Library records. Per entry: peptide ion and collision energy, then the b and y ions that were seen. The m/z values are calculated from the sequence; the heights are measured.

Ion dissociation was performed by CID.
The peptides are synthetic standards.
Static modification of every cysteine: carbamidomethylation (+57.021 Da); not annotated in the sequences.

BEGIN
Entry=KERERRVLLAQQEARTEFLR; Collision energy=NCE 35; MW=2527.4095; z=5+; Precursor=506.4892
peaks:
175.119 5 y1
181.768 1 b4^3
218.139 1 y3^2
258.145 1 b2
272.148 1 b4^2
274.492 1 y6^3
285.835 1 b6^3
288.203 2 y2
298.171 1 y7^3
318.858 1 b7^3
333.184 1 y5^2
350.198 1 b5^2
356.553 3 b8^3
383.872 1 y9^3
394.247 5 b9^3
411.235 1 y6^2
414.246 2 b3
417.926 13 b10^3
426.558 1 y10^3
428.249 2 b6^2
435.271 9 y3
446.754 94 y7^2
450.237 1 y11^3
460.613 44 b11^3
477.783 3 b7^2
487.932 2 y12^3
503.299 1 b12^3
511.275 6 y8^2
525.626 5 y13^3
534.325 3 b8^2
543.289 3 b4
546.313 100 b13^3
558.649 1 y14^3
564.314 10 y4
569.992 4 b14^3
575.304 27 y9^2
590.867 4 b9^2
610.683 3 y15^3
626.386 14 b10^2
639.333 11 y10^2
655.708 1 b16^3
662.717 1 y16^3
665.362 6 y5
674.852 7 y11^2
690.415 13 b11^2
698.722 7 b17^3
699.390 5 b5
705.731 1 y17^3
731.394 1 y12^2
747.745 9 b18^3
754.444 4 b12^2
785.440 1 b19^3
787.936 1 y13^2
818.966 1 b13^2
821.463 1 y6
837.470 1 y14^2
854.484 1 b14^2
855.491 1 b6
892.500 1 y7
915.521 1 y15^2
954.559 1 b7
993.571 1 y16^2
1047.580 1 b17^2
1121.114 1 b18^2
END

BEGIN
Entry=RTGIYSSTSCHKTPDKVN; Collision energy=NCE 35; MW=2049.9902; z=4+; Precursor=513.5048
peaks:
214.634 1 b4^2
232.129 1 y2
238.129 1 y4^2
258.156 1 b2
286.656 9 y5^2
296.166 6 b5^2
313.507 2 y8^3
315.178 8 b3
337.179 5 y6^2
339.682 17 b6^2
360.224 7 y3
366.850 2 y9^3
383.198 12 b7^2
401.227 8 y7^2
417.524 2 b11^3
428.262 100 b4
429.543 39 y11^3
433.722 4 b8^2
460.223 5 b12^3
475.251 19 y4
477.238 99 b9^2
487.565 75 y13^3
493.905 42 b13^3
526.256 5 b14^3
541.919 29 y14^3
549.772 11 y9^2
557.253 2 b10^2
564.598 11 b15^3
572.304 29 y5
591.325 62 b5
593.288 46 y10^2
607.297 19 b16^3
625.783 4 b11^2
640.320 89 b17^3
643.812 69 y11^2
673.352 8 y6
678.357 37 b6
687.328 87 y12^2
689.830 19 b12^2
730.844 97 y13^2
740.354 6 b13^2
765.389 6 b7
801.446 2 y7
812.375 9 y14^2
846.394 1 b15^2
866.437 2 b8
868.917 1 y15^2
897.428 1 y16^2
910.441 1 b16^2
938.505 1 y8
953.469 1 b9
959.976 1 b17^2
1113.499 1 b10
END

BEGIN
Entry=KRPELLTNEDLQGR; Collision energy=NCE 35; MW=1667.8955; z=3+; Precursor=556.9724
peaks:
175.119 5 y1
232.140 19 y2
237.145 2 y4^2
256.153 1 b4^2
285.203 7 b2
312.695 6 b5^2
359.180 5 y6^2
360.199 53 y3
369.237 21 b6^2
382.256 1 b3
416.201 8 y7^2
419.761 31 b7^2
466.725 24 y8^2
473.283 56 y4
476.782 20 b8^2
511.299 16 b4
523.267 37 y9^2
541.304 50 b9^2
579.809 3 y10^2
588.310 100 y5
598.817 33 b10^2
624.383 25 b5
644.331 2 y11^2
655.359 25 b11^2
692.857 13 y12^2
717.353 61 y6
719.388 36 b12^2
737.467 50 b6
747.899 4 b13^2
770.908 16 y13^2
831.396 54 y7
838.515 14 b7
932.443 32 y8
952.557 3 b8
1045.527 2 y9
1081.600 1 b9
1158.611 1 y10
1196.627 1 b10
1287.654 1 y11
1309.711 1 b11
END

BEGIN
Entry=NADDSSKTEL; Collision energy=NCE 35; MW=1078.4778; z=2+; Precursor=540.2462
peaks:
186.087 34 b2
261.145 6 y2
289.163 1 y5^2
301.114 10 b3
362.192 11 y3
390.193 1 y7^2
410.178 4 b8^2
416.141 20 b4
447.706 6 y8^2
474.699 93 b9^2
483.225 18 y9^2
490.287 15 y4
503.173 13 b5
577.319 17 y5
590.205 8 b6
664.351 29 y6
718.300 17 b7
779.378 40 y7
819.348 23 b8
894.405 100 y8
948.391 64 b9
965.442 2 y9
END

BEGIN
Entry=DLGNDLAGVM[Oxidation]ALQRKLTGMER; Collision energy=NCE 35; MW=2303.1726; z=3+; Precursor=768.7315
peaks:
229.118 2 b2
246.615 1 y4^2
286.140 3 b3
297.139 1 y5^2
304.162 2 y2
400.183 2 b4
417.729 2 y7^2
435.202 2 y3
492.223 3 y4
495.779 2 y8^2
515.210 7 b5
559.809 3 y9^2
593.271 11 y5
616.351 3 y10^2
628.294 6 b6
651.869 8 y11^2
699.331 6 b7
706.355 9 y6
725.387 25 y12^2
735.872 12 b14^2
756.352 5 b8
774.921 1 y13^2
799.920 3 b15^2
803.432 78 y14^2
834.450 4 y7
838.950 100 y15^2
855.421 2 b9
856.462 10 b16^2
895.492 54 y16^2
906.985 2 b17^2
935.496 3 b18^2
953.006 36 y17^2
990.551 1 y8
1001.016 3 b19^2
1002.456 2 b10
1010.027 10 y18^2
1038.538 50 y19^2
1065.538 5 b20^2
1073.493 1 b11
1118.610 1 y9
1186.577 1 b12
1231.694 1 y10
1314.636 1 b13
1470.737 1 b14
END

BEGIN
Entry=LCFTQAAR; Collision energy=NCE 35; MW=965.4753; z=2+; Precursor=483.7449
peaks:
175.119 3 y1
246.156 9 y2
274.122 38 b2
317.193 6 y3
347.188 1 y6^2
421.190 8 b3
427.203 10 y7^2
445.252 6 y4
522.238 2 b4
546.299 22 y5
650.297 2 b5
693.368 100 y6
721.334 2 b6
792.371 3 b7
853.398 3 y7
END

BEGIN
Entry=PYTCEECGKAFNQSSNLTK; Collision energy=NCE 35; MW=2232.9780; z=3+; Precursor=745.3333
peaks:
248.160 5 y2
261.123 16 b2
325.179 1 y6^2
361.245 4 y3
362.171 11 b3
389.209 1 y7^2
446.230 4 y8^2
475.287 8 y4
519.764 1 y9^2
522.202 6 b4
555.283 4 y10^2
562.320 14 y5
563.221 5 b9^2
598.739 15 b10^2
619.330 7 y11^2
647.841 16 y12^2
649.352 43 y6
651.244 13 b5
672.273 19 b11^2
727.856 97 y13^2
729.295 9 b12^2
777.410 23 y7
780.287 19 b6
792.378 33 y14^2
836.840 5 b14^2
856.899 36 y15^2
880.356 5 b15^2
891.453 41 y8
936.914 100 y16^2
937.378 100 b16^2
940.318 12 b7
997.339 7 b8
1038.521 39 y9
1044.443 10 b18^2
1109.559 31 y10
1125.434 11 b9
1196.471 3 b10
1237.654 1 y11
1294.675 2 y12
1343.539 6 b11
1454.706 3 y13
1457.582 1 b12
1585.641 1 b13
1672.673 1 b14
1872.822 1 y16
1873.748 1 b16
END

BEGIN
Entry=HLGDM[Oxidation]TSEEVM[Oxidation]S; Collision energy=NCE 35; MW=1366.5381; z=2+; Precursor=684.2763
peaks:
251.150 1 b2
253.085 13 y2
308.172 1 b3
336.145 1 b6^2
352.154 6 y3
423.199 1 b4
444.182 1 b8^2
481.196 4 y4
508.703 1 b9^2
558.237 12 b10^2
570.234 3 b5
610.239 3 y5
631.755 100 b11^2
671.282 3 b6
697.271 1 y6
758.314 5 b7
798.319 2 y7
887.356 14 b8
945.354 1 y8
1016.399 18 b9
1060.381 1 y9
1115.467 51 b10
1117.402 2 y10
1230.486 1 y11
1262.503 1 b11
END

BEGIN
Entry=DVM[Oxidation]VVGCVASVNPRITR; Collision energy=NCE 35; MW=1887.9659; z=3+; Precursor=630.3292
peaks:
195.129 1 y3^2
215.103 3 b2
276.167 1 y2
321.706 1 y5^2
362.138 17 b3
378.727 6 y6^2
389.251 1 y3
428.262 3 y7^2
461.206 21 b4
471.778 10 y8^2
507.296 8 y9^2
545.352 4 y4
556.830 8 y10^2
560.275 30 b5
617.296 5 b6
636.846 7 y11^2
665.356 100 y12^2
714.891 53 y13^2
750.869 13 b14^2
756.448 2 y6
764.425 38 y14^2
777.327 2 b7
807.411 10 b15^2
837.943 41 y15^2
855.516 4 y7
876.395 2 b8
887.477 2 y16^2
942.548 5 y8
947.432 2 b9
1013.585 1 y9
1034.464 1 b10
1112.653 2 y10
1133.533 1 b11
END

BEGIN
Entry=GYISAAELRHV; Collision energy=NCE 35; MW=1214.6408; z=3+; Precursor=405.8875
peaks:
118.086 1 y1
128.076 1 y2^2
206.127 1 y3^2
221.092 10 b2
255.145 1 y2
262.669 1 y4^2
334.176 4 b3
362.709 1 y6^2
398.227 2 y7^2
411.246 1 y3
421.208 1 b4
441.743 42 y8^2
481.259 1 b9^2
492.245 1 b5
498.285 100 y9^2
524.330 1 y4
549.788 1 b10^2
563.282 1 b6
579.817 1 y10^2
653.373 1 y5
692.325 1 b7
724.410 1 y6
795.447 1 y7
805.409 1 b8
961.510 1 b9
END

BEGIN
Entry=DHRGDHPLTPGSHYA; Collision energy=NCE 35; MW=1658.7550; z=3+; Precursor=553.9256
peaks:
205.101 1 b3^2
239.108 1 y4^2
253.093 11 b2
253.118 11 y2
291.125 1 b5^2
316.145 5 y6^2
359.654 8 b6^2
366.669 2 y7^2
390.177 3 y3
408.181 6 b7^2
409.194 4 b3
423.211 1 y8^2
464.723 30 b8^2
466.216 9 b4
471.738 27 y9^2
477.209 4 y4
515.247 100 b9^2
534.231 10 y5
540.267 10 y10^2
581.243 6 b5
592.284 4 b11^2
597.781 3 y11^2
631.283 36 y6
635.800 8 b12^2
704.329 46 b13^2
704.342 46 y13^2
718.302 42 b6
732.331 33 y7
785.861 14 b14^2
815.354 1 b7
845.415 3 y8
928.438 1 b8
942.468 5 y9
1029.486 1 b9
1079.527 1 y10
1126.539 1 b10
1183.560 1 b11
END

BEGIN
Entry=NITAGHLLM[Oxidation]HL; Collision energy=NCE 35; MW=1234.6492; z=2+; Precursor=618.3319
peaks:
228.134 12 b2
269.161 12 y2
329.182 5 b3
354.195 1 b7^2
390.215 2 y6^2
400.219 2 b4
416.196 10 y3
418.726 5 y7^2
454.245 4 y8^2
457.241 4 b5
484.255 3 b9^2
504.768 100 y9^2
529.280 19 y4
552.785 63 b10^2
594.299 14 b6
642.364 12 y5
707.383 12 b7
779.423 15 y6
820.468 14 b8
836.445 36 y7
907.482 25 y8
967.503 37 b9
1008.530 59 y9
1104.562 1 b10
1121.614 1 y10
END

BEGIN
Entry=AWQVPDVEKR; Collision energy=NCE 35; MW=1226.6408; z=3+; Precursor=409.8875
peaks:
152.111 1 y2^2
175.119 1 y1
258.124 27 b2
266.166 2 y4^2
303.214 2 y2
323.680 1 y5^2
372.206 5 y6^2
386.182 10 b3
421.740 23 y7^2
432.257 1 y3
485.251 1 b4
485.769 100 y8^2
531.325 1 y4
578.809 2 y9^2
582.303 1 b5
646.352 1 y5
697.330 1 b6
743.405 4 y6
796.399 1 b7
842.473 1 y7
925.441 1 b8
END

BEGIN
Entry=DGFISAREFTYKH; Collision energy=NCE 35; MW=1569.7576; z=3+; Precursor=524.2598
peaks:
156.077 4 y1
173.056 1 b2
224.121 1 y3^2
284.172 1 y2
320.124 20 b3
348.179 7 y5^2
374.193 1 b7^2
412.701 1 y6^2
433.208 7 b4
438.714 1 b8^2
447.235 2 y3
490.751 3 y7^2
512.248 8 b9^2
520.240 1 b5
526.270 1 y8^2
548.283 4 y4
562.772 1 b10^2
569.786 50 y9^2
591.277 1 b6
626.328 100 y10^2
644.304 1 b11^2
695.351 1 y5
699.862 18 y11^2
708.351 1 b12^2
728.373 2 y12^2
747.378 1 b7
824.394 1 y6
876.421 3 b8
1023.489 1 b9
1051.532 1 y8
1124.537 1 b10
1287.600 1 b11
END